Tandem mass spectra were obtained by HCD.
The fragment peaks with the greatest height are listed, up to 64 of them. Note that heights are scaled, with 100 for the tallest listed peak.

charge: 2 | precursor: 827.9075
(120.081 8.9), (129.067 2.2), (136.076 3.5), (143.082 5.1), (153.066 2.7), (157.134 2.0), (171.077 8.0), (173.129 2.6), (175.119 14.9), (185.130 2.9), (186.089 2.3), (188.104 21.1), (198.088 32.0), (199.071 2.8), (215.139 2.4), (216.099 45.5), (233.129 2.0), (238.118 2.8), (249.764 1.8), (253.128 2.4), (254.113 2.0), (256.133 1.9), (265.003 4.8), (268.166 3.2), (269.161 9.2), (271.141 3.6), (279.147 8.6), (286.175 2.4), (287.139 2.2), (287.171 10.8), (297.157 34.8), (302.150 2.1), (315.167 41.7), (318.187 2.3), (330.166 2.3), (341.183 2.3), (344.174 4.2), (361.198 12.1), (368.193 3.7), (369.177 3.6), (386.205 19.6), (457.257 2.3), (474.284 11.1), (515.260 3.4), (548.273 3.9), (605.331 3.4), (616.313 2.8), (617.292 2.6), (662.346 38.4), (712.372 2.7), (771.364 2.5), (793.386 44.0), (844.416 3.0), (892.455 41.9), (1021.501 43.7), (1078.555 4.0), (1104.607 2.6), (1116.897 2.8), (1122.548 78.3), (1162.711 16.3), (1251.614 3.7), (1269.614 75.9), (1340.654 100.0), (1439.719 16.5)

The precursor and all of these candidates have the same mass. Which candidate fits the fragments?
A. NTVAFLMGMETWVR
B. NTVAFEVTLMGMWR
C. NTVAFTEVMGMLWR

It's C: NTVAFTEVMGMLWR. Matching the b and y ions to the spectrum gives 8 for A, 10 for B and 15 for C.

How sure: 99%
Assignments: F immonium = 120.081, y1 = 175.119, a2 = 188.104, b2-H2O = 198.088, b2-NH3 = 199.071, b2 = 216.099, a3 = 287.171, b3-H2O = 297.157, b3 = 315.167, TEV internal = 330.166, y2-NH3 = 344.174, y2 = 361.198, b4-H2O = 368.193, b4-NH3 = 369.177, b4 = 386.205, y3-NH3 = 457.257, y3 = 474.284, b5-H2O = 515.260, y4 = 605.331, b6-H2O = 616.313, b6-NH3 = 617.292, y5 = 662.346, y6 = 793.386, b8-H2O = 844.416, y7 = 892.455, y8 = 1021.501, y9 = 1122.548, y10-H2O = 1251.614, y10 = 1269.614, y11 = 1340.654, y12 = 1439.719